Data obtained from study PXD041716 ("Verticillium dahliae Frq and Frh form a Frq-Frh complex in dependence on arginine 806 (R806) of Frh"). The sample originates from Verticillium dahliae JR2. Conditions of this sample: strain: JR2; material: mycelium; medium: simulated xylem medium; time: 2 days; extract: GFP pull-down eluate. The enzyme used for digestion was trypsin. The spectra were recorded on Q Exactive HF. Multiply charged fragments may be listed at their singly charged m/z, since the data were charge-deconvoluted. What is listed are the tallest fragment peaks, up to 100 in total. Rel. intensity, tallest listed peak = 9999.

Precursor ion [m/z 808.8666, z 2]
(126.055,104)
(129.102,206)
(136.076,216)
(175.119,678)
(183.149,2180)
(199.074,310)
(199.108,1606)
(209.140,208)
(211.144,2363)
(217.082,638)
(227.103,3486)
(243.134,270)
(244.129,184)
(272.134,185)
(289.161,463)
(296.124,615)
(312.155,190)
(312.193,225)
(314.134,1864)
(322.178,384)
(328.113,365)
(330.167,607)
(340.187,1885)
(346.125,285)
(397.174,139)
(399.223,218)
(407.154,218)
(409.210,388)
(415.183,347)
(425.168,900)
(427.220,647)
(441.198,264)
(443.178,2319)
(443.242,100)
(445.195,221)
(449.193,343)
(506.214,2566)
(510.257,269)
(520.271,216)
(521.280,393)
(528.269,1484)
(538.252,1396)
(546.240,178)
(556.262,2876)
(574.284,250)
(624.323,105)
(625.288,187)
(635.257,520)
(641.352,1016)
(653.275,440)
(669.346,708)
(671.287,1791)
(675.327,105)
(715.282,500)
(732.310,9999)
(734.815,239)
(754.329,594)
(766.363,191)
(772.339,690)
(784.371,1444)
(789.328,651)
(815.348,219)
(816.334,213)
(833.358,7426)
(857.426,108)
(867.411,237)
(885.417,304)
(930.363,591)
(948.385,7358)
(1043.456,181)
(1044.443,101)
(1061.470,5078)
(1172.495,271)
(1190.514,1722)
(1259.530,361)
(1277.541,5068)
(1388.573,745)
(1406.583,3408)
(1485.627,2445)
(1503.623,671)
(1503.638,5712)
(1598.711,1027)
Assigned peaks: 175.119 = y1; 289.161 = y2; 449.193 = y3; 506.214 = y4; 635.257 = y5; 732.310 = y6; 833.358 = y7; 948.385 = y8; 1061.470 = y9; 1190.514 = y10; 1277.541 = y11; 1406.583 = y12; 1503.638 = y13; 211.144 = b2; 340.187 = b3; 427.220 = b4; 556.262 = b5; 669.346 = b6; 784.371 = b7; 885.417 = b8; 272.134 = y2-NH3; 715.282 = y6-NH3; 815.348 = y7-H2O; 816.334 = y7-NH3; 1043.456 = y9-H2O; 1044.443 = y9-NH3; 1172.495 = y10-H2O; 1259.530 = y11-H2O; 1388.573 = y12-H2O; 1485.627 = y13-H2O; 322.178 = b3-H2O; 409.210 = b4-H2O; 538.252 = b5-H2O; 766.363 = b7-H2O; 867.411 = b8-H2O; 183.149 = a2; 312.193 = a3; 399.223 = a4; 528.269 = a5; 641.352 = a6; 857.426 = a8; 199.108 = int. TP; 217.082 = int. ES; 227.103 = int. PE; 243.134 = int. EL; 296.124 = int. PES-H2O; 312.155 = int. SEL-H2O; 314.134 = int. PES; 328.113 = int. ESE-H2O; 330.167 = int. SEL; 346.125 = int. ESE; 443.178 = int. PESE; 445.195 = int. SELD; 671.287 = int. PESELD
Call: LPESELDTPEGC[+57.0215]NR
ID confidence: high, 99%
Not ruled out: none
Calculated mass: 1615.7148 Da; Matched intensity: 90%; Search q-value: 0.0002; Order taken from the database: none